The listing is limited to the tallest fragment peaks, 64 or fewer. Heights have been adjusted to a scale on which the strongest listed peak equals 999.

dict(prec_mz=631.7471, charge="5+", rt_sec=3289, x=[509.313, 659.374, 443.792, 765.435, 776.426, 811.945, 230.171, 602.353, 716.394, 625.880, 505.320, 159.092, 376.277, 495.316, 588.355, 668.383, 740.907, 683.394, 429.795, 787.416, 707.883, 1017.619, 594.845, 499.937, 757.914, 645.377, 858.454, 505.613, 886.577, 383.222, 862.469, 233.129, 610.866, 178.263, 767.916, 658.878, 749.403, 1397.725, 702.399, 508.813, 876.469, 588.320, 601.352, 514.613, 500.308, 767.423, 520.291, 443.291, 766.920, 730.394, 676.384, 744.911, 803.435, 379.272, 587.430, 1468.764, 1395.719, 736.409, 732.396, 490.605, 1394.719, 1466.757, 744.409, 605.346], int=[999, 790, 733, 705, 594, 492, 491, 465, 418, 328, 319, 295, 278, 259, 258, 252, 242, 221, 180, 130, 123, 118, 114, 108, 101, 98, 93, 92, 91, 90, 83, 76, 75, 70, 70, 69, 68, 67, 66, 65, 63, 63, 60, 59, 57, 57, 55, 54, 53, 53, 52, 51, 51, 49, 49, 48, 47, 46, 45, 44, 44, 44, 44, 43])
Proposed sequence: [TMT6plex]-K[TMT6plex]LGEMWNNTAADDK[TMT6plex]QPYEK[TMT6plex]
P(correct): 99%
Modified residues: a TMT 6/10/11-plex tag on the N-terminus, a TMT 6/10/11-plex tag on K1, a TMT 6/10/11-plex tag on K14 and a TMT 6/10/11-plex tag on K19
Theoretical neutral mass: 3153.6940 Da
Explained intensity: 77%
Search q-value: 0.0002
Interpreted peaks: W immonium = 159.092; tag ion = 230.171; y1 = 376.277; b3++ = 379.272; y4++ = 383.222; b4++ = 443.792; b5-H2O++ = 500.308; y2 = 505.320; b5++ = 509.313; b1 = 587.430; internal DDK[TMT6plex] = 588.320; internal DK[TMT6plex]Q = 601.352; b6++ = 602.353; y6++ = 625.880; b7++ = 659.374; y3 = 668.383; y7++ = 683.394; b8-NH3++ = 707.883; b8++ = 716.394; y8-NH3++ = 732.396; y8++ = 740.907; b9-H2O++ = 757.914; y4 = 765.435; b9++ = 766.920; y9-H2O++ = 767.423; y9-NH3++ = 767.916; y9++ = 776.426; y10-NH3++ = 803.435; y10++ = 811.945; y11++ = 862.469; y5-NH3 = 876.469; b4 = 886.577; b5 = 1017.619

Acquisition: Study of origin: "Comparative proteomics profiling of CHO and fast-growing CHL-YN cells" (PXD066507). The material is from Cricetulus griseus. Sample conditions: tmt channels: CHO-K1-IgG cells, CHL-YN-IgG cells, lung tissue (triplicates); fraction: 12. Digestion enzyme: trypsin. MS/MS on Orbitrap Fusion Lumos, fragmentation by HCD.